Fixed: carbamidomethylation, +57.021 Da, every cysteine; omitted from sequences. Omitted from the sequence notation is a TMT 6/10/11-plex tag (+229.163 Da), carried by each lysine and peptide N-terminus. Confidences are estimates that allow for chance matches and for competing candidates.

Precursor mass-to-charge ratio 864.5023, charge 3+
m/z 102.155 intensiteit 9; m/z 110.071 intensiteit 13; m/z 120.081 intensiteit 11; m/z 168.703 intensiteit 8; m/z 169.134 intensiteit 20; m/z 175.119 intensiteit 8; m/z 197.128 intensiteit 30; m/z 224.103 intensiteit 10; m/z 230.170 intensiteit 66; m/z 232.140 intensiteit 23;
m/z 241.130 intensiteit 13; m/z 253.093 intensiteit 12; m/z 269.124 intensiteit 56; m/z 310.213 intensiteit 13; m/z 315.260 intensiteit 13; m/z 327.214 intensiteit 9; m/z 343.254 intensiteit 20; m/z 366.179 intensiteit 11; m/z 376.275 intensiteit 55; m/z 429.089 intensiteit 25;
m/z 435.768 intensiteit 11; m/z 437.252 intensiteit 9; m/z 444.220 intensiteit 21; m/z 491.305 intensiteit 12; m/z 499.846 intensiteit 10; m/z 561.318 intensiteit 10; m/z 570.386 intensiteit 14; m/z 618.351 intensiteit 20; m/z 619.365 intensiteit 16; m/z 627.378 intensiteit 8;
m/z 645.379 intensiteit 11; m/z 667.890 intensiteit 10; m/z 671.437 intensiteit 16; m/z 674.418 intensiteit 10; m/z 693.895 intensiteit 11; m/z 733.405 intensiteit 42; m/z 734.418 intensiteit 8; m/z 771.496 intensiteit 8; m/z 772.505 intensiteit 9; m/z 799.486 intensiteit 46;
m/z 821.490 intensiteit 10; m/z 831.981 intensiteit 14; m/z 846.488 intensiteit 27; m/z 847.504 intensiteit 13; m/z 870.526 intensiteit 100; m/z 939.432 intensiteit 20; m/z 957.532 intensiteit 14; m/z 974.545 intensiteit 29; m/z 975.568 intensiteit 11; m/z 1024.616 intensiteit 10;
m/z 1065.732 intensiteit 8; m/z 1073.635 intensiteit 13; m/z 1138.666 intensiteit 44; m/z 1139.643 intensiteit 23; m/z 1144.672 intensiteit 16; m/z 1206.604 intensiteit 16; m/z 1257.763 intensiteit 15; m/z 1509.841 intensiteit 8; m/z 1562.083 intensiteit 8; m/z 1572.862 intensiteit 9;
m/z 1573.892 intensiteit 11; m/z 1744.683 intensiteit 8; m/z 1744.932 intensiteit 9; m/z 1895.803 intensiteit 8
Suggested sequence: LGGLTQAPGNPVLAVQINQDK 99%
Mods: only the fixed ones; Calculated mass: 2590.4848 Da; Share of listed intensity explained: 51%; Taxon: Rattus norvegicus; Precursor neutral mass: 2590.485 Da
Explained peaks:
ion	m/z
y1	376.275
y2	491.305
y3	619.365
y4	733.405
y5	846.488
y6	974.545
y7	1073.635
y8	1144.672
b1	343.254
b4	570.386
b5	671.437
b6	799.486
b7	870.526
b9	1024.616
y6-NH3	957.532
a1	315.260
a6	771.496
internal PGN	269.124
internal PVL	310.213
internal PGNP	366.179
whole tag	230.170

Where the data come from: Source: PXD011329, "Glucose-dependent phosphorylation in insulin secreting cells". organism=Rattus norvegicus. Experimental condition: strain: INS-1E; material: cell lysate; medium: Krebs-Ringer bicarbonate HEPES buffer; multiplexed conditions: high glucose 16.7 mM and low glucose 2.5 mM at 5, 30 and 60 min. Cleaved with trypsin. Analysis was carried out on LTQ Orbitrap Elite.